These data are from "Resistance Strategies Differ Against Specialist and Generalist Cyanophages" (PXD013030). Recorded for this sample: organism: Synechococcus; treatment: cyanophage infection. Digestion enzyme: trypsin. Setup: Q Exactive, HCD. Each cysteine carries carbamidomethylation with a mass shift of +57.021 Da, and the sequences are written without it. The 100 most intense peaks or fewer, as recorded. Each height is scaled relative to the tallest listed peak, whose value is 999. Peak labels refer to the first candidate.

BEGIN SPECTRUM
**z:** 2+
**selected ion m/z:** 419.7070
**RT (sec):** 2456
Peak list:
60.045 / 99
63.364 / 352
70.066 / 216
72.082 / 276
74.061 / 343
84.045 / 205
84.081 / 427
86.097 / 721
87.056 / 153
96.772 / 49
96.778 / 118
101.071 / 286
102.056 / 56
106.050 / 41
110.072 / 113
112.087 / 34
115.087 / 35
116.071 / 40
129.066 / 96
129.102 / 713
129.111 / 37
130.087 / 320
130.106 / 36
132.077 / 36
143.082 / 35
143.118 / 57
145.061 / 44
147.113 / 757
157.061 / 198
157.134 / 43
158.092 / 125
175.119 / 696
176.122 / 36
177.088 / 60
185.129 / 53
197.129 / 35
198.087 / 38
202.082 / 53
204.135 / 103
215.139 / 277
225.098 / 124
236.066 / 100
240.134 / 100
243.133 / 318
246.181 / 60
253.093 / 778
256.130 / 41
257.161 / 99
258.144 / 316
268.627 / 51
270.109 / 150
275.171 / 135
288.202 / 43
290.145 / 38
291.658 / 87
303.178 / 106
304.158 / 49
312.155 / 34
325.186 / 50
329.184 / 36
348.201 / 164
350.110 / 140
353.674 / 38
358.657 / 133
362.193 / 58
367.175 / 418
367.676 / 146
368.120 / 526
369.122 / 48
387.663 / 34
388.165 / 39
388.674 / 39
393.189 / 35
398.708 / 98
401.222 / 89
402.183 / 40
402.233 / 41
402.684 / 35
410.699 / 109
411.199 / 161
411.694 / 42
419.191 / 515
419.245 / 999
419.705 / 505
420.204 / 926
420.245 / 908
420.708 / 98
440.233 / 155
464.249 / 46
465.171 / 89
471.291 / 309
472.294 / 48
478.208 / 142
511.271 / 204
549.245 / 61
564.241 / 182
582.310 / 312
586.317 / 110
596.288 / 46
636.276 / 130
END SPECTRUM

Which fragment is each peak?
147.11 y1 +K | 275.17 y2 +Q | 471.29 y4 +PV | 586.32 y5 +D | 362.19 y6++ +H | 253.09 b2 +DH | 368.12 b3 +D | 465.17 b4 +P | 564.24 b5 +V | 129.10 y1-H2O | 130.09 y1-NH3 | 257.16 y2-H2O | 258.14 y2-NH3 | 350.11 b3-H2O | 225.10 a2 | 410.70 p-H2O++ | 419.71 p++ | 312.16 internal DPV | 325.19 internal PVQ | 70.07 immonium P | 72.08 immonium V | 84.05 immonium Q-NH3 | 84.08 immonium K-NH3 | 101.07 immonium Q | 110.07 immonium H | 130.11 y1-H2O isotope | 369.12 b3 isotope | 472.29 y4 isotope

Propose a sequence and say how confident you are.
1. DHDPVQK | 99%

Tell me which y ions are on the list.
y1, y2, y4, y5 and y6.

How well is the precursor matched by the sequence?
The m/z should be 419.7063 in theory, so the error is +1.6 ppm.